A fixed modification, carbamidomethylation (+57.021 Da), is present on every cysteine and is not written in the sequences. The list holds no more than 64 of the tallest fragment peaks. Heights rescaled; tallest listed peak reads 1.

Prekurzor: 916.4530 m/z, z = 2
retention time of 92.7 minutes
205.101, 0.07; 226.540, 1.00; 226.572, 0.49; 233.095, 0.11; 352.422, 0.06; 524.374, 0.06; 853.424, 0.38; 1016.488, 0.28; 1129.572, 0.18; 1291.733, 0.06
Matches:
1. TMVEELLYPSMYTVR [very likely]
Calculated monoisotopic mass: 1830.8896 Da | Share of listed intensity explained: 38% | Protein's organism: Fervidobacterium pennivorans | Precursor neutral mass: 1830.891 Da
Peaks accounted for:
205.101 → a2
233.095 → b2
853.424 → y7
1016.488 → y8
1129.572 → y9

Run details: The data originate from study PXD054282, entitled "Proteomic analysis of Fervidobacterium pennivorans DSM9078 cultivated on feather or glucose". The sample was prepared from Fervidobacterium pennivorans DSM 9078. Experimental condition: strain: DSM 9078; genome: CP003260. Digested with trypsin. The mass spectrometer was Orbitrap Exploris 480.